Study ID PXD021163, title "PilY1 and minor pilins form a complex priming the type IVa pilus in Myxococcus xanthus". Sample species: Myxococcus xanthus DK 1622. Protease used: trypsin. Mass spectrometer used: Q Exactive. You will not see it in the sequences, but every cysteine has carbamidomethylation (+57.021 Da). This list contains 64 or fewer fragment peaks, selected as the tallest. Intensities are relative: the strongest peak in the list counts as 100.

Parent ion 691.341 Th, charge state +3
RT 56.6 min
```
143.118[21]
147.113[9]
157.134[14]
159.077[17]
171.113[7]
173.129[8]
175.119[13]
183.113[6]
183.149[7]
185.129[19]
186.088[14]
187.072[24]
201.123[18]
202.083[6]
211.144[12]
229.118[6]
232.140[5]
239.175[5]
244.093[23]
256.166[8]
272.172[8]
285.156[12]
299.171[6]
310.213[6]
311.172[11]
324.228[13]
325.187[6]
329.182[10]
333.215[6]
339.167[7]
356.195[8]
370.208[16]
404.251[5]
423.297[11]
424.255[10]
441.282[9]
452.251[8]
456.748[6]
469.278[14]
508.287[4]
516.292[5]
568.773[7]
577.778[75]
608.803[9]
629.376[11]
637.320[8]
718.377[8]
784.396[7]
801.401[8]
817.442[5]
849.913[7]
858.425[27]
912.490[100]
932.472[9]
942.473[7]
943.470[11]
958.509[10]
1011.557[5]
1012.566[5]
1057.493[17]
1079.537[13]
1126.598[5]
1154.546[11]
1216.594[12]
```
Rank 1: GEGINSNALHFDVANEASVK, 0.99
Chemical formula: C88H138N26O32
Calculated mass: 2070.9970 Da
Bond coverage: 12 of 19
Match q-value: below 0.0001
Protein match: GDP-4-dehydro-6-deoxy-D-mannose reductase (rmd, Q1D1J5)
Residues: 35-54
Taxon: Myxococcus xanthus
Peaks accounted for:
m/z 147.113: y1
m/z 159.077: a2
m/z 187.072: b2
m/z 244.093: b3
m/z 285.156: internal GIN
m/z 299.171: internal NAL
m/z 333.215: y3
m/z 339.167: b4-H2O
m/z 404.251: y4
m/z 608.803: y11++
m/z 718.377: y7
m/z 801.401: y15++
m/z 817.442: y8
m/z 849.913: y16-NH3++
m/z 858.425: y16++
m/z 932.472: y9
m/z 943.470: y18++
m/z 1079.537: y10
m/z 1216.594: y11